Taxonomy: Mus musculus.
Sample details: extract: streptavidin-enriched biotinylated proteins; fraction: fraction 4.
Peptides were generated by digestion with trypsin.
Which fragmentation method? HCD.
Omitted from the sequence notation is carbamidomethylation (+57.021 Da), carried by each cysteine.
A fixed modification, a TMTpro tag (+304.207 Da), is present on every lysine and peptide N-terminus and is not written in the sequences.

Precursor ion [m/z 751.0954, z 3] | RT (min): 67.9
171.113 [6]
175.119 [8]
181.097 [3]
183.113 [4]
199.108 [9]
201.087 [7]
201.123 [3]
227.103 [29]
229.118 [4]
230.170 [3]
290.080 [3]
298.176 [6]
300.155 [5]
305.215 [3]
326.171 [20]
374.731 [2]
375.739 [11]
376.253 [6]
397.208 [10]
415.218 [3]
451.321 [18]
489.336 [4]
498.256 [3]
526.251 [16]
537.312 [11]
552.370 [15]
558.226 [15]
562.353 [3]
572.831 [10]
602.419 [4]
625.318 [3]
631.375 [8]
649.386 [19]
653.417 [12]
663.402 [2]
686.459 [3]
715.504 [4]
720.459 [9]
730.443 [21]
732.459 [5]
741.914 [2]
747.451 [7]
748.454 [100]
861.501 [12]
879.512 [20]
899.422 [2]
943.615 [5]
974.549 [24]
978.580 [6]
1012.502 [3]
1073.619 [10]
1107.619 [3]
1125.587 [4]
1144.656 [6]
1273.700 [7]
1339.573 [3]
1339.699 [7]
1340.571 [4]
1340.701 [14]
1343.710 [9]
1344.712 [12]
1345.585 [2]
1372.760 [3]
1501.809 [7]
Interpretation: GLSSVPEVAEVEPTTK (99%)
Modified residues: only the fixed ones | Monoisotopic mass: 2250.2604 Da | Bonds covered: 12 of 15 | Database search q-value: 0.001 | Protein's organism: Mus musculus | Observed mass: 2250.264 Da | Residues the ladder does not order: G1-S3, P6-E7
Fragment ions:
  451.321 y1
  552.370 y2
  653.417 y3
  375.739 y4^2+
  879.512 y5
  978.580 y6
  1107.619 y7
  562.353 b3
  649.386 b4
  748.454 b5
  974.549 b7
  1073.619 b8
  1144.656 b9
  1273.700 b10
  1372.760 b11
  1501.809 b12
  732.459 y4-H2O
  861.501 y5-H2O
  631.375 b4-H2O
  730.443 b5-H2O
  720.459 a5
  171.113 internal VA
  181.097 internal PT-H2O
  183.113 internal LS-H2O
  199.108 internal PT
  201.087 internal AE
  201.123 internal LS
  227.103 internal PE
  229.118 internal EV
  300.155 internal EVA
  326.171 internal VPE
  397.208 internal PEVA
  526.251 internal PEVAE
  625.318 internal PEVAEV
  305.215 intact tag